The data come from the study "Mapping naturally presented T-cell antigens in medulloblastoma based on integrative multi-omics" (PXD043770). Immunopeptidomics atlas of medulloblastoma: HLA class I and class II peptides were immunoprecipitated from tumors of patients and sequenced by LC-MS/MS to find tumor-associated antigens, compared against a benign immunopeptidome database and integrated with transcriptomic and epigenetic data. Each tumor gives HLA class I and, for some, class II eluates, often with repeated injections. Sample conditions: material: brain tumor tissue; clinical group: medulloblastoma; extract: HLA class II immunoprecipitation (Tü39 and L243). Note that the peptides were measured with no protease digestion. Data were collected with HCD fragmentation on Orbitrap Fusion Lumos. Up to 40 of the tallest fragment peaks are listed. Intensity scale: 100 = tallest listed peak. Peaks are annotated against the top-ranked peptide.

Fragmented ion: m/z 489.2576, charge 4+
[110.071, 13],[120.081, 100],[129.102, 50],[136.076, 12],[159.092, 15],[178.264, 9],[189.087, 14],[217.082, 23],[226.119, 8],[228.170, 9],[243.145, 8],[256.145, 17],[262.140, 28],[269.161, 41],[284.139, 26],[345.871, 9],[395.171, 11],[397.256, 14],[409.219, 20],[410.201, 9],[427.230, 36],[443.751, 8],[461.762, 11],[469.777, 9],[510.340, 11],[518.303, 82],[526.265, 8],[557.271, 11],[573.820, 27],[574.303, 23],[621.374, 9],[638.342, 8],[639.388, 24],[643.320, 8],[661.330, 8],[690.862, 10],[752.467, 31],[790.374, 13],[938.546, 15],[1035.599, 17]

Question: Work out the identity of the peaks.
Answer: 110.071 H immonium, 120.081 F immonium, 159.092 W immonium, 189.087 internal SE-28, 217.082 internal SE, 226.119 b_2-17, 243.145 b_2, 256.145 internal PW-28, 269.161 y_2, 284.139 internal PW, 345.871 y_8^3, 397.256 y_3, 409.219 b_4-18, 410.201 b_4-17, 427.230 b_4, 469.777 y_7^2, 510.340 y_4, 518.303 y_8^2, 526.265 internal EPWL, 557.271 b_5-17, 573.820 y_9-18^2, 574.303 b_5, 621.374 y_5-18, 638.342 y_10-18^2, 639.388 y_5, 643.320 b_6-18, 661.330 b_6, 690.862 y_11^2, 752.467 y_6, 790.374 b_7, 938.546 y_7, 1035.599 y_8

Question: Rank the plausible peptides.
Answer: KNPSFSEEPWLEIKHL [99%]